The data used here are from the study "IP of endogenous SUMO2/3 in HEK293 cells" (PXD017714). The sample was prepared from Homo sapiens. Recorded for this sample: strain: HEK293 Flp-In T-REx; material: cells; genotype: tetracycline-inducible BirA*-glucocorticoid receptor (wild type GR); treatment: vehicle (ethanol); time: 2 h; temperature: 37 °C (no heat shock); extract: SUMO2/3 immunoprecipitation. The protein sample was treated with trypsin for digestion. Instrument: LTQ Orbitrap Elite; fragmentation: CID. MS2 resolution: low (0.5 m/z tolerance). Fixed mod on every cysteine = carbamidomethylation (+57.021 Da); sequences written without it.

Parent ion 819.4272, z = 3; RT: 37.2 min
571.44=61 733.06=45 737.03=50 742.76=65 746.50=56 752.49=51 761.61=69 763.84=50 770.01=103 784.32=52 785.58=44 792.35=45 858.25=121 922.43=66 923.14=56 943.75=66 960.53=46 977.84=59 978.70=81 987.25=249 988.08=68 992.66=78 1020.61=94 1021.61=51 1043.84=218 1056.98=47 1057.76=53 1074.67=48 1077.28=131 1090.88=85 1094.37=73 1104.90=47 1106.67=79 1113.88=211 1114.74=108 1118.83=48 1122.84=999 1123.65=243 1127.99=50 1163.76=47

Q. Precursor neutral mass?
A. Subtract 1.00728 from the m/z and multiply the result by 3: 2455.260 Da.

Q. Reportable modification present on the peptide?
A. Yes; oxidation on M10.

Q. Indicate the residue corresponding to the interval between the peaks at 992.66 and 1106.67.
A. A gap of 114.01 fits asparagine (N), residue mass 114.04.

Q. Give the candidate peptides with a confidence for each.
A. VIGTLEEVHM[+15.9949]PQNGINHPGITAL
Assignment confidence: 0.99

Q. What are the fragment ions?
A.
571.44,y6
992.66,y10
1106.67,y11
858.25,y16(2+)
987.25,y18(2+)
1043.84,y19(2+)
1094.37,y20(2+)
1122.84,y21(2+)
978.70,b9
733.06,b13(2+)
761.61,b14(2+)
943.75,b17(2+)
1020.61,b19(2+)
1077.28,b20(2+)
1113.88,y21-H2O(2+)

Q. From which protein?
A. Ran GTPase-activating protein 1 (RANGAP1, P46060), residues 206 to 228.

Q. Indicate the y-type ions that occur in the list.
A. y6, y10, y11, y16, y18, y19, y20 and y21.

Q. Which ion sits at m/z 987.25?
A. Ion y18(2+) is the peak at m/z 987.25: the last 18 residues (EEVHMPQNGINHPGITAL), charge 2+.

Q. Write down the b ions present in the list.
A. b9, b13, b14, b17, b19 and b20.